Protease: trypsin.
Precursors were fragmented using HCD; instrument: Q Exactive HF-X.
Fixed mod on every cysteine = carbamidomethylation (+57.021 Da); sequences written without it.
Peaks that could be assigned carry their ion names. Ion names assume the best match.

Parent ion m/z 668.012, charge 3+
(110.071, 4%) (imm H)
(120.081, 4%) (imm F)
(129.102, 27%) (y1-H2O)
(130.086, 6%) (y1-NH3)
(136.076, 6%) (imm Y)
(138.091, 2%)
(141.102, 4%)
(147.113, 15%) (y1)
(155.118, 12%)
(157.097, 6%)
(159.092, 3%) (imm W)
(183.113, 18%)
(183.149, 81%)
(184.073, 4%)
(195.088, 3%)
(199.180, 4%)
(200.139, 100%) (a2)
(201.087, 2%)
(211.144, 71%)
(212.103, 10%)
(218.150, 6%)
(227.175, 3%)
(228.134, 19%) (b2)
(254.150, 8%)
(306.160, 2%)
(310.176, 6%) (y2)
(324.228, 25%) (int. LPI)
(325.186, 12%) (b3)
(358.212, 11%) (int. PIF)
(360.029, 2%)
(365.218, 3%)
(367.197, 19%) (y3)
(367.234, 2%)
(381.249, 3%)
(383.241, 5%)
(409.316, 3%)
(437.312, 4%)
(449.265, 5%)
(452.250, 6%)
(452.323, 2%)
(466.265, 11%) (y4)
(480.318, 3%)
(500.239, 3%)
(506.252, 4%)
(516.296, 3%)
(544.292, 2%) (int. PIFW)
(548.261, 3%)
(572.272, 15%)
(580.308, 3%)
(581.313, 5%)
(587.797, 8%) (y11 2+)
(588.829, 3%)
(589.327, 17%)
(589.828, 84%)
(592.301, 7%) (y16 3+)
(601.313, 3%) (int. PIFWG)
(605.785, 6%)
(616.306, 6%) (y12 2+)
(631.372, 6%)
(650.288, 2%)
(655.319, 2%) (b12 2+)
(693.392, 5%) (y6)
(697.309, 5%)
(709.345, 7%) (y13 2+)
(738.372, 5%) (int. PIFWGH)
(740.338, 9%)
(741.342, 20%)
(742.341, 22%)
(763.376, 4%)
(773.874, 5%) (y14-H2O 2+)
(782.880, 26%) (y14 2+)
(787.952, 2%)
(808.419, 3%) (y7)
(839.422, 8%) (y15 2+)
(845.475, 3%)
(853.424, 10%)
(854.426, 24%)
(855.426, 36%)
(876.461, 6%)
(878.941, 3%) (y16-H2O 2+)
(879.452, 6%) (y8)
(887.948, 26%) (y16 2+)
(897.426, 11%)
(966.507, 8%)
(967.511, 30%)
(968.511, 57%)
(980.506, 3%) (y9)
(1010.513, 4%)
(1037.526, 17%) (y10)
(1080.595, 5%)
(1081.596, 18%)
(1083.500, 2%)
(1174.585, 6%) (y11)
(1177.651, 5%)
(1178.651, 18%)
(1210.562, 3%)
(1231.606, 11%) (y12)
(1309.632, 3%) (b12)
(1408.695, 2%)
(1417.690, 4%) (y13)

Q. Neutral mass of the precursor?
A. Evaluating 3 × (m/z − 1.00728) gives 2001.014 Da.

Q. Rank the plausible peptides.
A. NLPIFWGHGTADQVVGYK (confidence 99%)
Probably mixed in: GVPLLICQSFAK (2+), giving b2 157.10, y2 218.15, b3 254.15, y3 365.22, b4 367.23, y4 452.25, b5 480.32, y5 580.31, y6 740.34, y7 853.42, y8 966.51